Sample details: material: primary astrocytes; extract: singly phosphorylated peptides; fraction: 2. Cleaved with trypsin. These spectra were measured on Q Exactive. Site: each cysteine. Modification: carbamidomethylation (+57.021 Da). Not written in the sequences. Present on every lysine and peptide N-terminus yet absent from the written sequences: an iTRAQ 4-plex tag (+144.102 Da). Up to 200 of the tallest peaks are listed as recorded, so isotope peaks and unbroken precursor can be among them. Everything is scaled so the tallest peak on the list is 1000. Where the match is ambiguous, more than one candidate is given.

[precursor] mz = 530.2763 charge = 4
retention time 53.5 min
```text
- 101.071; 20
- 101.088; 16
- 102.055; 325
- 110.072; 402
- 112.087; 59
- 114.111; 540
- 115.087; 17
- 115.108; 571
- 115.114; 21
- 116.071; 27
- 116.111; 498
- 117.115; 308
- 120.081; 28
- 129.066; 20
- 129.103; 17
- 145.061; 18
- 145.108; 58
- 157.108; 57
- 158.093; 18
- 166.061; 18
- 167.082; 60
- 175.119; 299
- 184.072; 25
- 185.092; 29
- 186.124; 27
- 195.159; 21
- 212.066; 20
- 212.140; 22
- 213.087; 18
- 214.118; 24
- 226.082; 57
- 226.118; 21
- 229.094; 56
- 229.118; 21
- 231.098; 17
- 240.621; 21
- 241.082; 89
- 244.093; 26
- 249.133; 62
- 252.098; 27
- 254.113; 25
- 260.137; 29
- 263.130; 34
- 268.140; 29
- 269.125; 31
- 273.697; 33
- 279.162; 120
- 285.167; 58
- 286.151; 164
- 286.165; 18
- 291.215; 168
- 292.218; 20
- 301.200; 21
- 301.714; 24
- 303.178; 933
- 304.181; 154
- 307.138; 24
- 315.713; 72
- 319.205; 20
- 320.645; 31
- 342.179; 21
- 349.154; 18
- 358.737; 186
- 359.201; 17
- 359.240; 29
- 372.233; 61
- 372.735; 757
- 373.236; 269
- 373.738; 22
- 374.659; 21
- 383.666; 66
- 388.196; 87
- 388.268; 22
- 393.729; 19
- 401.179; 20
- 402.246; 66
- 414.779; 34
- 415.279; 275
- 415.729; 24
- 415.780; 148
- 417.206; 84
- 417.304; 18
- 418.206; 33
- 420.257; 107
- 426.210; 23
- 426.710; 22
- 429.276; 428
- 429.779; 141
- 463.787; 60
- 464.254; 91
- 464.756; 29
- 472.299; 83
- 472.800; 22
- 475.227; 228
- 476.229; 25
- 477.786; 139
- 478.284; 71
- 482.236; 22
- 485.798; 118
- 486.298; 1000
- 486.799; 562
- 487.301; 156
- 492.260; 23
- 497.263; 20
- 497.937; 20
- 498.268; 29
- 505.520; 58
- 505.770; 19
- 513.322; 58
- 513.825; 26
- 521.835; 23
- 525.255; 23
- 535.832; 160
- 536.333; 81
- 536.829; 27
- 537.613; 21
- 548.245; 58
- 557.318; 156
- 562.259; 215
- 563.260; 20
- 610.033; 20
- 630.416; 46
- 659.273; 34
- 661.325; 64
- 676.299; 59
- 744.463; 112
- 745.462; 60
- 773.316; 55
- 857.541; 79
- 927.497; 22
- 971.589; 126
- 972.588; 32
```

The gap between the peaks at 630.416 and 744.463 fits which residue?
The spacing of 114.047 matches asparagine (N), whose residue mass is 114.043.

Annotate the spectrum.
175.119 y1 +R, 303.178 y2 +Q, 475.227 y4 +GD, 562.259 y5 +S, 676.299 y6 +N, 417.304 b1 +K, 630.416 b3 +VN, 315.713 b3++, 744.463 b4 +N, 372.735 b4++, 857.541 b5 +L, 429.276 b5++, 971.589 b6 +N, 486.298 b6++, 535.832 b7++ +V, 157.108 y1-H2O, 158.093 y1-NH3, 285.167 y2-H2O, 286.151 y2-NH3, 401.179 y3-NH3, 659.273 y6-NH3, 773.316 y7-NH3, 477.786 b6-NH3++, 145.061 internal SG, 186.124 internal VN-CO, 214.118 internal VN, 226.082 internal EN-H2O, 229.094 internal NN, 229.118 internal VE, 244.093 internal EN, 342.179 internal NNL, 101.071 imm(Q), 102.055 imm(E), 112.087 imm(R-NH3), 145.108 cleaved tag, 114.111 reporter, 115.108 reporter, 115.114 reporter, 116.111 reporter, 117.115 reporter, 304.181 y2 13C, 373.236 b4++ 13C, 373.738 b4++ 13C2, 429.779 b5++ 13C, 476.229 y4 13C, 478.284 b6-NH3++ 13C, 486.799 b6++ 13C, 487.301 b6++ 13C2, 536.333 b7++ 13C, 563.260 y5 13C, 745.462 b4 13C, 972.588 b6 13C

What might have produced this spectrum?
1. KVNNLNVEENNSGDQR (99%)

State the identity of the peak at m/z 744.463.
For m/z 744.463, the assignment is b4: the first 4 residues (KVNN), charge 1+.

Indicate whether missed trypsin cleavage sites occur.
Cleavage did not occur after K1; the total is 1.

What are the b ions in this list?
b1, b3, b4, b5, b6 and b7.